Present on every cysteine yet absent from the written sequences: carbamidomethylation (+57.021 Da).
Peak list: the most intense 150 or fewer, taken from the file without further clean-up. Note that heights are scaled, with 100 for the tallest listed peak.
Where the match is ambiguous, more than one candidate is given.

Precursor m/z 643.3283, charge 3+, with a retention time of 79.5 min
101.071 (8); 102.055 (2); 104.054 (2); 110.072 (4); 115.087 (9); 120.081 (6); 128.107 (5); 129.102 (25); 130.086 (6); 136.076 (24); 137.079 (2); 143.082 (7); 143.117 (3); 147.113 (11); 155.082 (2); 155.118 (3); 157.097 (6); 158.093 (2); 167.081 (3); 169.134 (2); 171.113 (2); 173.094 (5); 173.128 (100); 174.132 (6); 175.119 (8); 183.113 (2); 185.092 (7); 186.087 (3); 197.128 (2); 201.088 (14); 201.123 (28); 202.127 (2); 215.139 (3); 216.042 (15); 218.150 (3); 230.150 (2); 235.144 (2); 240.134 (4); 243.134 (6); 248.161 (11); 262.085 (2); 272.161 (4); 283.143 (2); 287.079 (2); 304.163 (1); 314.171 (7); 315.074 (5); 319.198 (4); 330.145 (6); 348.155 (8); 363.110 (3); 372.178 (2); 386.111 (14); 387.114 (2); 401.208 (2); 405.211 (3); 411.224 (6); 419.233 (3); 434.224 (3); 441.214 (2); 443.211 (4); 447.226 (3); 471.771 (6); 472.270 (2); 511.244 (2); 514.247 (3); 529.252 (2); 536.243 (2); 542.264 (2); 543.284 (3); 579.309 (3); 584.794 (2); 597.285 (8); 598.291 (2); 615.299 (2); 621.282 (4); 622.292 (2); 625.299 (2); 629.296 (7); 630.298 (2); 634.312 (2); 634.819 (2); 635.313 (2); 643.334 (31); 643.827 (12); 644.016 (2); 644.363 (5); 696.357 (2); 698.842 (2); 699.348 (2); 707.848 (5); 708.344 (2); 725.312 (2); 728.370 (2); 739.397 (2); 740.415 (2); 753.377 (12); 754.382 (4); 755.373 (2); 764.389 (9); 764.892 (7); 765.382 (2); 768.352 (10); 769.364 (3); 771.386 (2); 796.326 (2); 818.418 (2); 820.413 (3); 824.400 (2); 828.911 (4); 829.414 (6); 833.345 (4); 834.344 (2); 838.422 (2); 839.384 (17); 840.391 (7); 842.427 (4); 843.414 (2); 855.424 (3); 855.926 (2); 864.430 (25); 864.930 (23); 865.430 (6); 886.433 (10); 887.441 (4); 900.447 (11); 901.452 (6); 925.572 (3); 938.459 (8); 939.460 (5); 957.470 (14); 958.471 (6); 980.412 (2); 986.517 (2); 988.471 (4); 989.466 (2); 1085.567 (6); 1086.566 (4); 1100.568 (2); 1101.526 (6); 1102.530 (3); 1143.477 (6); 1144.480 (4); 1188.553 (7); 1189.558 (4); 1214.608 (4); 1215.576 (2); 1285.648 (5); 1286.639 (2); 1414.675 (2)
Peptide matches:
  TVAELEAEKAGTVSMYTK (prob. 99%)
Calculated mass: 1926.9608 Da; Share of listed intensity explained: 52%; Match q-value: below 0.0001; Protein: NAD(P) transhydrogenase, mitochondrial (Nnt, Q61941); Protein's organism: Mus musculus; Precursor neutral mass: 1926.963 Da; Residues the ladder does not order: T1-V2
Peak labels: 102.055 = Imm-E, 104.054 = Imm-M, 129.102 = y(1)-H2O, 130.086 = y(1)-NH3, 136.076 = Imm-Y, 137.079 = Imm-Y 13C, 143.117 = VA-CO internal, 147.113 = y(1), 171.113 = VA internal, 173.094 = AE-CO internal, 173.128 = a(2), 174.132 = a(2) 13C, 183.113 = b(2)-H2O, 201.088 = AE internal, 201.123 = b(2), 202.127 = b(2) 13C, 215.139 = EL-CO internal, 230.150 = y(2)-H2O, 243.134 = EL internal, 248.161 = y(2), 272.161 = b(3), 314.171 = AEL internal, 372.178 = ELE internal, 401.208 = b(4), 411.224 = y(3), 443.211 = AELE internal, 542.264 = y(4), 543.284 = y(10)^2+, 629.296 = y(5), 630.298 = y(5) 13C, 634.819 = y(12)-NH3^2+, 696.357 = b(7)-H2O, 698.842 = y(13)-H2O^2+, 699.348 = y(13)-H2O^2+ 13C, 707.848 = y(13)^2+, 708.344 = y(13)^2+ 13C, 728.370 = y(6), 764.389 = y(14)^2+, 764.892 = y(14)^2+ 13C, 828.911 = y(15)^2+, 829.414 = y(7), 843.414 = b(8), 855.424 = y(16)-H2O^2+, 855.926 = y(16)-H2O^2+ 13C, 864.430 = y(16)^2+, 864.930 = y(16)^2+ 13C, 865.430 = y(16)^2+ 13C2, 886.433 = y(8), 887.441 = y(8) 13C, 957.470 = y(9), 958.471 = y(9) 13C, 1085.567 = y(10), 1086.566 = y(10) 13C, 1214.608 = y(11), 1285.648 = y(12)

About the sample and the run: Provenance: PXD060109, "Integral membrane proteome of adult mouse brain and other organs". The sample is from Mus musculus. Sample details: genotype: wild type; material: skeletal muscle; extract: integral membrane fraction (carbonate-extracted); time: adult. Proteolysis was carried out with trypsin.